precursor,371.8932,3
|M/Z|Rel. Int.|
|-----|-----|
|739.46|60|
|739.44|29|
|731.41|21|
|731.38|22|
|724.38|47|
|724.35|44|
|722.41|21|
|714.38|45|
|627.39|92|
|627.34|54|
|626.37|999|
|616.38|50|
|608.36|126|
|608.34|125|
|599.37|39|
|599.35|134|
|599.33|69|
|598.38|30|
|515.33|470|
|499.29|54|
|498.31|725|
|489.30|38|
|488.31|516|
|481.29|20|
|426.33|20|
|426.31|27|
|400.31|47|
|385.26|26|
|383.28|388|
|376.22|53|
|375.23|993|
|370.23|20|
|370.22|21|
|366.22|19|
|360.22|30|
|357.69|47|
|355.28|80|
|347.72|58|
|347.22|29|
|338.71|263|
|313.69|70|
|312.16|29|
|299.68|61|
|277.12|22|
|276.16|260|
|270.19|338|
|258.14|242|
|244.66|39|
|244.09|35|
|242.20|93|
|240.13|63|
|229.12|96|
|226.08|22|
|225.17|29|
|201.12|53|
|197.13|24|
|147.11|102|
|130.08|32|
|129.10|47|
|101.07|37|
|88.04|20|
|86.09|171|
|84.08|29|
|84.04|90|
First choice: RLLDQIVEK, 99%
Modifications: none; Chemical formula: C49H88N14O15; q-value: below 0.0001; Organism: Homo sapiens
Marked peaks:
84.08	imm K-NH3
86.09	imm L/I
130.08	y1-NH3
242.20	a2
244.09	int DQ
244.66	y4^2
258.14	y2-H2O
270.19	b2
276.16	y2
299.68	y5-H2O^2
313.69	b5^2
355.28	a3
357.69	y6-NH3^2
366.22	p-NH3^3
370.23	b6^2
375.23	y3
383.28	b3
488.31	y4
498.31	b4
599.35	y5-NH3
608.34	b5-H2O
616.38	y5
626.37	b5
714.38	y6-NH3
722.41	b6-NH3
731.38	y6
739.46	b6

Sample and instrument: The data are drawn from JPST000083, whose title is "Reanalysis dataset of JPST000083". Organism: Homo sapiens. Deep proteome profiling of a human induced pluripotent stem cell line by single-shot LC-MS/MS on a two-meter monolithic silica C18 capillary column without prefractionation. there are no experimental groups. Experimental condition: strain: 414C2 induced pluripotent stem cell line; material: cells. Peptides were generated by digestion with trypsin. The measurements were made on TripleTOF 5600.